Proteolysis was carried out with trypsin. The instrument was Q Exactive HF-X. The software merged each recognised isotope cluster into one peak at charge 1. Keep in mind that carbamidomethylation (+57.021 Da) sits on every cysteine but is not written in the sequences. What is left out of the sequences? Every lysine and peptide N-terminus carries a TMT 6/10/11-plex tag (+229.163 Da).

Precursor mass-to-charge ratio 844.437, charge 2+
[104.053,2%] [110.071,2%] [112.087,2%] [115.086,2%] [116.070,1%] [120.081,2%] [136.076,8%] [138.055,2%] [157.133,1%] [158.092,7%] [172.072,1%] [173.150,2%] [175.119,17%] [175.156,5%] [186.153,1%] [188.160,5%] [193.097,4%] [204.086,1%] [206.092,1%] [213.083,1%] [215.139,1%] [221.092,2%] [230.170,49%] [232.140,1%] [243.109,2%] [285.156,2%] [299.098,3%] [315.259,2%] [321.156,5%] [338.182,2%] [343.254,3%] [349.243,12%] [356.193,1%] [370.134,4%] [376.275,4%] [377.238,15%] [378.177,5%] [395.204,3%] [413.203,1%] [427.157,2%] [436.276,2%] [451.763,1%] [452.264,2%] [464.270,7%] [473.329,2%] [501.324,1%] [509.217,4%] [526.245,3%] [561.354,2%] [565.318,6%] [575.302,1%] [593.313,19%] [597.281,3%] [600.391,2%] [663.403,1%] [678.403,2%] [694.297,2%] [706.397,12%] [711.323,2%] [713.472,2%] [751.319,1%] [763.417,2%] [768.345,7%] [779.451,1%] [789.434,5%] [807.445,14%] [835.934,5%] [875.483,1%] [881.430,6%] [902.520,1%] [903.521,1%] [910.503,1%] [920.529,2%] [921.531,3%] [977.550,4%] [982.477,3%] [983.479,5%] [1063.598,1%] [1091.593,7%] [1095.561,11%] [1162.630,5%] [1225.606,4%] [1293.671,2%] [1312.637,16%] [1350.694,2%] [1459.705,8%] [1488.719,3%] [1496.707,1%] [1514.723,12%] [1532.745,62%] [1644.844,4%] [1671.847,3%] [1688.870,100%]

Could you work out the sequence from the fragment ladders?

With a charge of 2+, the precursor at m/z 844.437 amounts to 1686.859 Da as a neutral molecule.

y ions: C-terminus first, starting mass water plus a proton (19.018):
y1 175.119: +156.101 = R
y2 338.182: +163.063 = Y
y3 395.204: +57.022 = G
y4 526.245: +131.041 = M
y5 597.281: +71.036 = A
y6 711.323: +114.042 = N
y7 768.345: +57.022 = G
y8 881.430: +113.085 = L/I
y9 982.477: +101.047 = T
y10 1095.561: +113.084 = L/I
From the end of the y ladder to the whole peptide (MH+): 592.31 = a gap (residues unknown)

The b ions, taken from the N-terminus, build up from a proton (1.007):
b1 377.238: +376.231 = F with the terminal +229.16
b2 464.270: +87.032 = S
b3 593.313: +129.043 = E
b4 706.397: +113.084 = L/I
b5 807.445: +101.048 = T
b6 920.529: +113.084 = L/I
b7 977.550: +57.021 = G
b8 1091.593: +114.043 = N
b9 1162.630: +71.037 = A
b10 1293.671: +131.041 = M
b11 1350.694: +57.023 = G
Subtract the last b ion from the whole peptide (MH+, less water): 319.16 = a gap consistent with R + Y

Peptide: FSELTLGNAMGYR | calculated mass: 1686.860 Da. These steps cannot tell L from I.

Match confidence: 99%
Peak assignments:
* 175.119 = y1
* 338.182 = y2
* 395.204 = y3
* 526.245 = y4
* 597.281 = y5
* 711.323 = y6
* 768.345 = y7
* 881.430 = y8
* 982.477 = y9
* 1095.561 = y10
* 377.238 = b1
* 464.270 = b2
* 593.313 = b3
* 706.397 = b4
* 807.445 = b5
* 920.529 = b6
* 977.550 = b7
* 1091.593 = b8
* 1162.630 = b9
* 1293.671 = b10
* 1350.694 = b11
* 158.092 = y1-NH3
* 321.156 = y2-NH3
* 378.177 = y3-NH3
* 509.217 = y4-NH3
* 694.297 = y6-NH3
* 751.319 = y7-NH3
* 575.302 = b3-H2O
* 789.434 = b5-H2O
* 902.520 = b6-H2O
* 349.243 = a1
* 436.276 = a2
* 565.318 = a3
* 678.403 = a4
* 779.451 = a5
* 1063.598 = a8
* 243.109 = internal GNA
* 285.156 = internal LGN
* 356.193 = internal LGNA
* 104.053 = imm. M
* 112.087 = imm. R-NH3
* 120.081 = imm. F
* 136.076 = imm. Y
* 230.170 = cleaved tag